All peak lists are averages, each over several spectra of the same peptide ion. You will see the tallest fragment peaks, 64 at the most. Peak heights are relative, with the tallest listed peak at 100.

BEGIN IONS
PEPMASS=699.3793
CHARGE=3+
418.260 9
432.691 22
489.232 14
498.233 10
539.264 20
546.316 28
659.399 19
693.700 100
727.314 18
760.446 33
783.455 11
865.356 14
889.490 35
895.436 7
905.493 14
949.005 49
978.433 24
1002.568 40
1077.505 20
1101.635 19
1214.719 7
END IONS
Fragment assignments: [(418.260, "y4+"), (546.316, "y5+"), (659.399, "y6+"), (760.446, "y7+"), (889.490, "y8+"), (1002.568, "y9+"), (1101.635, "y10+"), (1214.719, "y11+"), (783.455, "y14++"), (905.493, "y16++"), (949.005, "y17++"), (498.233, "b9++"), (727.314, "b7-H2O+"), (865.356, "b8-NH3+"), (432.691, "b8-H2O++"), (978.433, "b9-NH3+"), (489.232, "b9-H2O++"), (1077.505, "b10-NH3+"), (693.700, "p-NH3+++")]
Putative IDs: {"QASDETLHLVLETLQSAIK": "firm, 99%"}
Modifications: none | Bond coverage: 11 of 18 | Order taken from the database: Q1-A2, D4-E5, T6-H8, S16-K19

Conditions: Sample species: Zea mays. Which fragmentation method? CID.